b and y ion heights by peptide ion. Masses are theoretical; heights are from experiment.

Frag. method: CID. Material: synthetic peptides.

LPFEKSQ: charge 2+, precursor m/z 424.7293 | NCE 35
211.144[50] "b2"
319.661[100] "y5^2"
358.213[40] "b3"
362.203[20] "y3"
368.187[999] "y6^2"
487.255[10] "b4"
491.246[50] "y4"
638.314[220] "y5"
735.367[70] "y6"

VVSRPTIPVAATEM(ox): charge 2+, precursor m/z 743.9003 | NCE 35
295.096[40] "y2"
396.144[150] "y3"
442.277[50] "b4"
467.181[100] "y4"
510.814[10] "b10^2"
538.218[180] "y5"
539.330[30] "b5"
546.332[40] "b11^2"
596.856[40] "b12^2"
640.378[30] "b6"
644.832[100] "y12^2"
661.377[60] "b13^2"
734.339[370] "y7"
753.462[999] "b7"
847.423[20] "y8"
949.583[370] "b9"
1020.620[270] "b10"
1045.523[60] "y10"
1091.657[380] "b11"
1192.705[160] "b12"
1288.657[20] "y12"
1321.747[130] "b13"

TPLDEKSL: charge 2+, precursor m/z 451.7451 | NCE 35
132.102[20] "y1"
199.108[150] "b2"
219.134[100] "y2"
312.192[110] "b3"
342.682[10] "b6^2"
347.229[30] "y3"
352.695[180] "y6^2"
386.198[70] "b7^2"
401.221[999] "y7^2"
427.219[130] "b4"
476.271[140] "y4"
556.261[70] "b5"
591.298[310] "y5"
684.356[220] "b6"
704.383[410] "y6"
771.388[70] "b7"
801.435[50] "y7"

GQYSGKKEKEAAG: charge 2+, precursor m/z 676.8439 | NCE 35
349.151[30] "b3"
436.183[20] "b4"
475.251[60] "y5"
493.204[20] "b5"
502.772[50] "y10^2"
503.769[60] "b9^2"
568.291[100] "b10^2"
584.304[300] "y11^2"
604.294[370] "y6"
621.299[30] "b6"
639.328[999] "b12^2"
648.333[30] "y12^2"
732.389[90] "y7"
749.394[50] "b7"
860.484[60] "y8"
878.437[60] "b8"
917.505[50] "y9"
1004.537[90] "y10"
1006.532[70] "b9"
1135.574[20] "b10"
1167.600[80] "y11"

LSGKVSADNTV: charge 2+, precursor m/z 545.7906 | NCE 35
201.123[113] "b2"
219.134[161] "y2"
243.158[290] "b5^2"
258.145[16] "b3"
286.674[81] "b6^2"
333.177[48] "y3"
379.706[32] "b8^2"
386.240[97] "b4"
417.222[64] "y8^2"
436.727[129] "b9^2"
445.733[64] "y9^2"
448.204[48] "y4"
485.308[129] "b5"
487.251[999] "b10^2"
489.249[451] "y10^2"
519.241[193] "y5"
572.340[161] "b6"
606.273[81] "y6"
643.377[129] "b7"
705.341[48] "y7"
758.404[177] "b8"
872.447[419] "b9"
890.458[226] "y9"
973.495[64] "b10"
977.490[81] "y10"

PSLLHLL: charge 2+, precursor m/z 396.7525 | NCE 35
132.102[30] "y1"
185.092[160] "b2"
245.186[290] "y2"
274.663[320] "b5^2"
298.176[50] "b3"
331.205[999] "b6^2"
382.245[210] "y3"
411.260[20] "b4"
495.329[120] "y4"
548.319[749] "b5"
608.413[330] "y5"
661.403[110] "b6"
695.445[260] "y6"

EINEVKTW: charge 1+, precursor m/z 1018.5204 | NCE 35
306.145[20] "y2"
434.240[70] "y3"
585.288[390] "b5"
713.383[470] "b6"
814.430[999] "b7"
889.478[20] "y7"

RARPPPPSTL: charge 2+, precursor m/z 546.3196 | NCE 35
228.146[53] "b2"
233.150[438] "y2"
338.206[123] "b6^2"
384.247[438] "b3"
386.732[123] "b7^2"
417.234[88] "y4"
430.248[175] "b8^2"
432.751[35] "y8^2"
481.299[806] "b4"
514.287[648] "y5"
578.352[35] "b5"
611.340[140] "y6"
708.393[999] "y7"
864.494[88] "y8"
935.531[263] "y9"

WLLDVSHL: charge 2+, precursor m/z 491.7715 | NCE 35
269.161[40] "y2"
300.171[380] "b2"
356.193[160] "y3"
413.255[120] "b3"
426.224[50] "b7^2"
455.261[90] "y4"
528.282[60] "b4"
570.288[220] "y5"
627.350[30] "b5"
683.372[999] "y6"
796.456[50] "y7"
851.441[20] "b7"

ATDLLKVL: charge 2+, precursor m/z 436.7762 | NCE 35
132.102[150] "y1"
173.092[250] "b2"
231.170[340] "y2"
288.119[170] "b3"
321.695[20] "b6^2"
350.734[70] "y6^2"
359.265[350] "y3"
371.229[80] "b7^2"
401.203[340] "b4"
472.349[519] "y4"
514.287[420] "b5"
585.433[210] "y5"
642.382[300] "b6"
700.460[849] "y6"
741.451[999] "b7"
801.508[20] "y7"

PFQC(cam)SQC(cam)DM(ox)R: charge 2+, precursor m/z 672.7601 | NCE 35
245.128[190] "b2"
322.154[629] "y2"
373.187[330] "b3"
406.655[10] "y6^2"
437.181[140] "y3"
486.670[40] "y7^2"
533.218[290] "b4"
550.700[260] "y8^2"
597.212[390] "y4"
620.250[60] "b5"
624.234[290] "y9^2"
725.271[160] "y5"
748.308[190] "b6"
812.303[400] "y6"
908.339[170] "b7"
972.333[689] "y7"
1023.366[999] "b8"
1100.392[360] "y8"
1170.401[40] "b9"
1247.460[50] "y9"